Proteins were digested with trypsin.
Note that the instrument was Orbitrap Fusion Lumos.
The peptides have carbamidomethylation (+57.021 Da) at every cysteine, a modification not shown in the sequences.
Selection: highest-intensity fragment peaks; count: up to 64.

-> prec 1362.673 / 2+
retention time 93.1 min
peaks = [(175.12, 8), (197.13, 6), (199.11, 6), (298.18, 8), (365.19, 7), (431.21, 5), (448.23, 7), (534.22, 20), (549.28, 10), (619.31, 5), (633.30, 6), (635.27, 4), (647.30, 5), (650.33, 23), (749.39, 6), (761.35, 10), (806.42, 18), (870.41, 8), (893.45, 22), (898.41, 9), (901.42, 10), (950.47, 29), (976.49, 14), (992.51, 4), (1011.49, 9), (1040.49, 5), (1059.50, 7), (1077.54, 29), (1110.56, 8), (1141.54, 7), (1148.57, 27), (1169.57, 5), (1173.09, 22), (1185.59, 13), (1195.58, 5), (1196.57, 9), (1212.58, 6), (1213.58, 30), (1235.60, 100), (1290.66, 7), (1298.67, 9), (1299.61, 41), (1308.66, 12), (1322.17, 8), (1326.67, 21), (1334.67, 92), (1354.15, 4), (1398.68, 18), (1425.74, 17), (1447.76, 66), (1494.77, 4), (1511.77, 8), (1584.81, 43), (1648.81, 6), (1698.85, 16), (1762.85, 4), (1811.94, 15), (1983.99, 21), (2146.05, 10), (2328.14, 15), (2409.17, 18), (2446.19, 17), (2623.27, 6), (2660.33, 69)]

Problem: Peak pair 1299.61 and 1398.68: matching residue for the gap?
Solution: Taking the difference yields 99.07, in agreement with valine (V), residue mass 99.07.

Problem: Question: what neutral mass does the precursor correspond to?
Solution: Neutral mass: 2723.331 Da; formula: (m/z − 1.00728) × 2.

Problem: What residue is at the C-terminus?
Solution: The residue is arginine (R).

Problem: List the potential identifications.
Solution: LTTPTYGDLNHLVSATM[Oxidation]SGVTTCLR - 0.99

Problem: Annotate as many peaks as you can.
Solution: 175.12 y1 | 197.13 b2-H2O | 298.18 b3-H2O | 365.19 int. LNH | 431.21 y3-NH3 | 448.23 y3 | 534.22 int. PTYGD | 549.28 y4 | 633.30 y5-NH3 | 647.30 int. PTYGDL | 650.33 y5 | 749.39 y6 | 806.42 y7 | 893.45 y8 | 976.49 y9-CH4SO | 1040.49 y9 | 1059.50 b10-NH3 | 1077.54 y10-CH4SO | 1141.54 y10 | 1148.57 y11-CH4SO | 1185.59 a11 | 1195.58 b11-H2O | 1196.57 b11-NH3 | 1212.58 y11 | 1213.58 b11 | 1235.60 y12-CH4SO | 1298.67 a12 | 1299.61 y12 | 1308.66 b12-H2O | 1326.67 b12 | 1334.67 y13-CH4SO | 1354.15 prec-NH3 2+ | 1398.68 y13 | 1425.74 b13 | 1447.76 y14-CH4SO | 1494.77 b14-H2O | 1511.77 y14 | 1584.81 y15-CH4SO | 1648.81 y15 | 1762.85 y16 | 1811.94 y17-CH4SO | 1983.99 y19-CH4SO | 2409.17 y22 | 2446.19 y23-CH4SO

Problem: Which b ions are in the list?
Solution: b11, b12 and b13.